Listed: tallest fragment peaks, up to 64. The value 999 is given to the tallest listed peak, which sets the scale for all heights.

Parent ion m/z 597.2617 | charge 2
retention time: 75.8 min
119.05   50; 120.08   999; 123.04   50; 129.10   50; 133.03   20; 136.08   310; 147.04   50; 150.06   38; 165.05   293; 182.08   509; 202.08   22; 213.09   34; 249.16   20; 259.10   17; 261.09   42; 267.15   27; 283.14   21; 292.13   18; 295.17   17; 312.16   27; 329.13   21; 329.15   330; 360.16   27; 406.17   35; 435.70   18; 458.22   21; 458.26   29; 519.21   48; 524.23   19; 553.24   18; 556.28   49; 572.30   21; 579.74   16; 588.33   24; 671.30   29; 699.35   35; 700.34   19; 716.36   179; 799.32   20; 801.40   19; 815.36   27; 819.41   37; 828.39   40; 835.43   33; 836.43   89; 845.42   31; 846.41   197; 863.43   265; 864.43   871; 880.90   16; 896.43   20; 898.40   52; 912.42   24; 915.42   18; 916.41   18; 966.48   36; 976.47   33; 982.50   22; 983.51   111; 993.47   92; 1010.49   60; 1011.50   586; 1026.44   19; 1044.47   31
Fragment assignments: y1 +M (150.06); b3 +FPD (360.16); b5 +PV (556.28); b6 +D (671.30); b8 +SG (815.36); b9 +T (916.41); b10 +Q (1044.47); y2-NH3 (261.09); b9-H2O (898.40); int. DPV (312.16); int. PDPVD (524.23); Imm-F (120.08)
Leading candidate: FPDPVDSGTQM
Certainty: 99%
PTMs: none; Molecular formula: C51H76N12O19S; Error: +1.5 ppm; Share of listed intensity explained: 21%; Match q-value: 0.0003; Measured neutral mass: 1192.509 Da

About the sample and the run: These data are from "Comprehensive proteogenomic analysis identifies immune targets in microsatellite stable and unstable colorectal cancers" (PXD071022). Material from Homo sapiens was analysed. The sample: material: primary tumor tissue (rectum); clinical group: rectum adenocarcinoma; extract: HLA class I peptides (W6/32 immunoprecipitation). The analysis was done without digesting the sample with a protease. MS used: Orbitrap Ascend.